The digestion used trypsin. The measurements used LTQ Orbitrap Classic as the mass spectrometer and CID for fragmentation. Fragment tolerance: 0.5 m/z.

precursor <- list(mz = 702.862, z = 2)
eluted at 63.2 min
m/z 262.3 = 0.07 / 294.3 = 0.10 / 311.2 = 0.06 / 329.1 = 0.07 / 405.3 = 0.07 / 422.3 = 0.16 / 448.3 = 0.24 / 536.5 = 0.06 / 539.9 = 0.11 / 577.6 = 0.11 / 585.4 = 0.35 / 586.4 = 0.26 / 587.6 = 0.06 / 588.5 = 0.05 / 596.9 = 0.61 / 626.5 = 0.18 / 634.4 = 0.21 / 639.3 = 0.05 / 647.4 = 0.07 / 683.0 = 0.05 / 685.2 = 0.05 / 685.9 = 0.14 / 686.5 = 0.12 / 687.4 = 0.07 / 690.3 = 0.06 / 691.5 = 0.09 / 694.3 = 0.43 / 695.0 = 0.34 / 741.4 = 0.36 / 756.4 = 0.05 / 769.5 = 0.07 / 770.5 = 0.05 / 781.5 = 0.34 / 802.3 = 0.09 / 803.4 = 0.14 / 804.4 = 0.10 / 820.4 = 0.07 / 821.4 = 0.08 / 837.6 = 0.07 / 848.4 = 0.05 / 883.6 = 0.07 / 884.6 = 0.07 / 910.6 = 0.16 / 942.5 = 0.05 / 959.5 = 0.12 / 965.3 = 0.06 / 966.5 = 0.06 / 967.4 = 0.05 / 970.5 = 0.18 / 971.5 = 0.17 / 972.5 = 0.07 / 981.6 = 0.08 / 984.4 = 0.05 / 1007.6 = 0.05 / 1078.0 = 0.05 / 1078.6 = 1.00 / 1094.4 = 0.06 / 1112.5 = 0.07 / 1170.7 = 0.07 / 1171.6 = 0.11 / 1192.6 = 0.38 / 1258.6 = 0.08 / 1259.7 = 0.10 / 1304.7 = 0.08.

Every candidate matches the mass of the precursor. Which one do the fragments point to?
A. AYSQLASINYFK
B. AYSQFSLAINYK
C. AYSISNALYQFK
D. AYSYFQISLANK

Option C: AYSISNALYQFK. The b and y ions that match come to 5 for A, 5 for B, 9 for C and 3 for D.

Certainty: confident
Peak assignments: 294.3 (y2 or a3), 405.3 (y3-NH3), 422.3 (y3), 585.4 (y4), 690.3 (b7-NH3), 694.3 (parent-H2O++), 769.5 (y6), 802.3 (b8-H2O), 803.4 (b8-NH3), 820.4 (b8), 883.6 (y7), 966.5 (b9-NH3), 970.5 (y8), 1170.7 (y10), 1258.6 (b11)